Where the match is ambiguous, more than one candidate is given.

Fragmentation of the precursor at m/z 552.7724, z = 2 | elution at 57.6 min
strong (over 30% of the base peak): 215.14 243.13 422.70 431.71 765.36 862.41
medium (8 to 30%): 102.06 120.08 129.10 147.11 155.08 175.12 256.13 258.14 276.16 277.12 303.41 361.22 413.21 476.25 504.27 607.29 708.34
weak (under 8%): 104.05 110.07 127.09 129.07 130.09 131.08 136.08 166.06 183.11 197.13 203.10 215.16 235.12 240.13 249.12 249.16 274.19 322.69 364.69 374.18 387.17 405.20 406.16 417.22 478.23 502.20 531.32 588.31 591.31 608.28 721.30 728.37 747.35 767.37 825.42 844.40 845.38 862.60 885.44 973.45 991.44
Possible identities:
1) LEPGTMDSVR 99%
Chemical formula: C45H77N13O17S
Cleavages seen: 8 of 9
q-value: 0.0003
Peptide ends: one end was not made by the enzyme
Residues the ladder does not order: L1-E2
Peak labels: {"862.41": "y8", "431.71": "y8 2+", "215.14": "a2", "765.36": "y7", "422.70": "y8-H2O 2+", "243.13": "b2", "708.34": "y6", "155.08": "int(PG)", "476.25": "y4", "361.22": "y3", "607.29": "y5", "175.12": "y1", "256.13": "int(PGT)", "102.06": "immonium E", "747.35": "y7-H2O", "502.20": "int(PGTMD)", "127.09": "int(PG-CO)", "274.19": "y2", "844.40": "y8-H2O", "374.18": "y7-H2O 2+", "845.38": "y8-NH3", "104.05": "immonium M"}

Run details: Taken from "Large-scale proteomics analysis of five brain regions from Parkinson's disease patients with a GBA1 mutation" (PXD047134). The specimen is from Homo sapiens. Conditions of this sample: material: brain tissue; clinical group: idiopathic Parkinson's disease. The digestion used trypsin. Instrument: Q Exactive HF (fragmentation by HCD).